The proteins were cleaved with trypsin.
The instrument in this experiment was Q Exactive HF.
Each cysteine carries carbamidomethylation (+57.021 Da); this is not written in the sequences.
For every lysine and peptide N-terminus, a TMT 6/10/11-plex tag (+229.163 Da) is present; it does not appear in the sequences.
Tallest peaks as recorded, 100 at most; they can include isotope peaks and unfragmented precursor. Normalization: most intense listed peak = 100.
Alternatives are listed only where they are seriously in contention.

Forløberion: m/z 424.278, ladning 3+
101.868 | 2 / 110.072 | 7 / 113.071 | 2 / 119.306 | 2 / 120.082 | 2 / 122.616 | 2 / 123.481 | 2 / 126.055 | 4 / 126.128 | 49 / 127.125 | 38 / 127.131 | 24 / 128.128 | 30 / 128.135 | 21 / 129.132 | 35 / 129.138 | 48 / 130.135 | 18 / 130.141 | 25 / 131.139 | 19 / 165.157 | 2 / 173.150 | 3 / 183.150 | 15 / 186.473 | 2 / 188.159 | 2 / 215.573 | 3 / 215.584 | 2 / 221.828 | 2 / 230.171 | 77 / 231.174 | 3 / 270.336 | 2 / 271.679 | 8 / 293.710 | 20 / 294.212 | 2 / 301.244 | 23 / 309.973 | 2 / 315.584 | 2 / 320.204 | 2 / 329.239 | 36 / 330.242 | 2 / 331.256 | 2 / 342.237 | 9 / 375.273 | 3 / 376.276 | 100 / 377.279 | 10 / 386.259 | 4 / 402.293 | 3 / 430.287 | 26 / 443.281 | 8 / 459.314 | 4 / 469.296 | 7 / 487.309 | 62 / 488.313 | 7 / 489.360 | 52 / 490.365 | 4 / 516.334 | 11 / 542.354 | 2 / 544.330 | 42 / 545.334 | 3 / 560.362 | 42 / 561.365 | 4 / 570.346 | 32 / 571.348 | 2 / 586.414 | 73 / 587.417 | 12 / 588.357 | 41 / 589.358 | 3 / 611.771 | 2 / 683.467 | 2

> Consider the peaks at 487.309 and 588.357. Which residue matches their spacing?
The two peaks differ by 101.048; this matches threonine (T), residue mass 101.048.

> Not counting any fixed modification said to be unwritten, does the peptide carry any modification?
No.

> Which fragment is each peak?
126.13 [tag reporter]; 127.13 [tag reporter]; 127.13 [tag reporter]; 128.13 [tag reporter]; 128.14 [tag reporter]; 129.13 [tag reporter]; 129.14 [tag reporter]; 130.14 [tag reporter]; 130.14 [tag reporter]; 131.14 [tag reporter]; 230.17 [intact tag]; 231.17 [intact tag isotope]; 293.71 [y3^2+]; 294.21 [y3^2+ isotope]; 301.24 [a1]; 329.24 [b1]; 330.24 [b1 isotope]; 342.24 [y4^2+]; 376.28 [y1]; 377.28 [y1 isotope]; 402.29 [a2]; 430.29 [b2]; 459.31 [a3]; 469.30 [b3-H2O]; 487.31 [b3]; 488.31 [b3 isotope]; 489.36 [y2]; 490.37 [y2 isotope]; 560.36 [a4]; 561.37 [a4 isotope]; 570.35 [b4-H2O]; 571.35 [b4-H2O isotope]; 586.41 [y3]; 587.42 [y3 isotope]; 588.36 [b4]; 589.36 [b4 isotope]; 683.47 [y4]

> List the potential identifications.
VTGTPPIK - 0.99

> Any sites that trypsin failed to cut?
Zero.

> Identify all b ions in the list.
b1, b2, b3 and b4.